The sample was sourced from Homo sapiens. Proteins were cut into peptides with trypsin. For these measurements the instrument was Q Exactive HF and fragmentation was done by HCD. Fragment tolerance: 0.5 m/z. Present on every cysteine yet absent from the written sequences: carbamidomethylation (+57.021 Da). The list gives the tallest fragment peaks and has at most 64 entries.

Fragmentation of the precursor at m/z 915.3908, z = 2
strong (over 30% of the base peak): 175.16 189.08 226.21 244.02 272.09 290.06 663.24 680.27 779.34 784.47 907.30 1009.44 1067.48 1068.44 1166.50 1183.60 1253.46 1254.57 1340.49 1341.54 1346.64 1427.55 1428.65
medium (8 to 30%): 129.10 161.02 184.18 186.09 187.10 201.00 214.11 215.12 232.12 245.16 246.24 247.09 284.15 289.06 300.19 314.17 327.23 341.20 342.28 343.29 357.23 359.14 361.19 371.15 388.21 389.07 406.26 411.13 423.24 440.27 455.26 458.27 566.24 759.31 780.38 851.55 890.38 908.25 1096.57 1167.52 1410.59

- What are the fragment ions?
  y1 +R 175.16
y2 +A 246.24
y3 +C 406.26
y4 +C 566.24
y5 +N 680.27
y6 +V 779.34
y7 +Q 907.30
y8 +C 1067.48
y9 +V 1166.50
y10 +S 1253.46
y11 +S 1340.49
y12 +S 1427.55
b2 +GM 189.08
b3 +T 290.06
y3-H2O 388.21
y5-NH3 663.24
y7-NH3 890.38
y12-NH3 1410.59
b3-H2O 272.09
a2 161.02
y6 M+1 780.38
y7 M+1 908.25
y8 M+1 1068.44
y9 M+1 1167.52
y10 M+1 1254.57
y11 M+1 1341.54
y12 M+1 1428.65

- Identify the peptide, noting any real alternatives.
  GMTLSSSVCQVNCCAR 99%

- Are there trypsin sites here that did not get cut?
  None present.

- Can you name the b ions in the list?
  b2 and b3.

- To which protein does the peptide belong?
  Mitotic checkpoint serine/threonine-protein kinase BUB1 beta (BUB1B, O60566), residues 491 to 506.

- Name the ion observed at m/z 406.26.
  That peak, m/z 406.26, is y3: the last 3 residues (CAR), charge 1+.